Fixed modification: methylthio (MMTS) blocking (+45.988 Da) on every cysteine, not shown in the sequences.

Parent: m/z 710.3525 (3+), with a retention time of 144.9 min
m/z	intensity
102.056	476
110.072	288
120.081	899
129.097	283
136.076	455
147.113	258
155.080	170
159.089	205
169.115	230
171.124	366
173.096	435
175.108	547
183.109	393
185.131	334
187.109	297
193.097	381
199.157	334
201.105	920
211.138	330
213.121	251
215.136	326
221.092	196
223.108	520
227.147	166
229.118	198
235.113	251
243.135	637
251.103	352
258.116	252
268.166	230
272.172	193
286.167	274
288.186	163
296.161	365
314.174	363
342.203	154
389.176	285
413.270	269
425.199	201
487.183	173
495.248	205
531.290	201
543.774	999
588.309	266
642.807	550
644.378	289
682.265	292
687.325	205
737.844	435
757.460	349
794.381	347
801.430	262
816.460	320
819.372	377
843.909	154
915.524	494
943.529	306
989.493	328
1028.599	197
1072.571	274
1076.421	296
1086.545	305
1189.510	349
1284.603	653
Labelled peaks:
147.113  y(1)
682.265  y(7)
1076.421  y(10)
1189.510  y(11)
687.325  y(13)^2+
737.844  y(14)^2+
794.381  y(15)^2+
843.909  y(16)^2+
314.174  b(3)
1284.603  y(12)-H2O
642.807  y(12)-H2O^2+
296.161  b(3)-H2O
425.199  b(4)-H2O
102.056  a(1)
342.203  int(LEV)
110.072  immonium H
Best match: EALEVITALLEQHGQGGSCK (prob. 90%)
PTMs: only the fixed ones
Formula: C89H149N25O31S2
Error: +3.0 ppm
Matched intensity: 25%
Cleavages seen: 9 of 19
Source protein: Secernin-2 (SCRN2, A0A8V0ZU99)
Organism: Gallus gallus
Order not shown by the fragments: E1-L3, A8-L9, E11-H13, G14-C19

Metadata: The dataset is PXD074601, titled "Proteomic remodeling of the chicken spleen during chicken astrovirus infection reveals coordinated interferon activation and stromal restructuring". The origin of the sample is Gallus gallus. The study asks how chicken astrovirus infection, linked to white chick syndrome, changes the spleen proteome. Twenty-one-day-old specific-pathogen-free White Leghorn chickens were orally infected with the virus or given PBS, and spleens taken 4 days later were compared by label-free quantitative proteomics and integrated with earlier RNA-seq data. Conditions of this sample: strain: specific-pathogen-free White Leghorn; material: spleen; time: 4 days post-infection. For digestion, trypsin was used. Acquisition was done on Q Exactive.